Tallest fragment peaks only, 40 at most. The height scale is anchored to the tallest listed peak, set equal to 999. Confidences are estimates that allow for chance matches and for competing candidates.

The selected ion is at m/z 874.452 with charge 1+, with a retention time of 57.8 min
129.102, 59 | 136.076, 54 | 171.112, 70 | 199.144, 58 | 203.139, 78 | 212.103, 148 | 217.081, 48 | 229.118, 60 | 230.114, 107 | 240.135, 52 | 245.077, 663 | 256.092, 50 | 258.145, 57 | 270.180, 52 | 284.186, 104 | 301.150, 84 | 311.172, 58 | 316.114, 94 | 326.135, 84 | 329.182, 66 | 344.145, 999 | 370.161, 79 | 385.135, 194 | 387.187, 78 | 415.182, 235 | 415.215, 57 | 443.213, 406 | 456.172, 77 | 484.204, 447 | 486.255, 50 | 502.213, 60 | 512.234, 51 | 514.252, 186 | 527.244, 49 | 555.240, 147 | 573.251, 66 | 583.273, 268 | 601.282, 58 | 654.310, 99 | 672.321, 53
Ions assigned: 171.112 int(VA) | 199.144 int(VV) | 203.139 y2 | 212.103 int(ASA-H2O) | 217.081 a2 | 229.118 int(EV) | 230.114 int(ASA) | 240.135 int(VAS-H2O) | 245.077 b2 | 258.145 int(VAS) | 270.180 int(VVA) | 301.150 int(ASAA) | 329.182 int(VASA) | 344.145 b3 | 443.213 b4 | 486.255 a5 | 514.252 b5 | 583.273 b6-H2O | 601.282 b6 | 654.310 b7-H2O | 672.321 b7
Candidate: DEVVASAAL
Assignment confidence: 99%
Modified residues: none; Elemental formula: C37H63N9O15; Share of listed intensity explained: 64%; Backbone bonds with an ion: 6 of 8; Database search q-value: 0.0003; Observed mass: 873.445 Da; Order taken from the database: D1-E2, A8-L9

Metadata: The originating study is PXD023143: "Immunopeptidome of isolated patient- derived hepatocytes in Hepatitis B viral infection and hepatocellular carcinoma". Species of origin: Homo sapiens. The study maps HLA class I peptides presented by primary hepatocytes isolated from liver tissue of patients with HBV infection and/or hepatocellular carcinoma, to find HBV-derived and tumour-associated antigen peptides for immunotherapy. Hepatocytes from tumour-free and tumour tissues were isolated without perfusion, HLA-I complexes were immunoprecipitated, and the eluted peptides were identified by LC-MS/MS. The sample: extract: HLA-I bound peptides (immunoprecipitation). The spectra come from peptides that were not subjected to protease digestion. The instrument was Orbitrap Fusion Lumos, and the fragmentation method was HCD.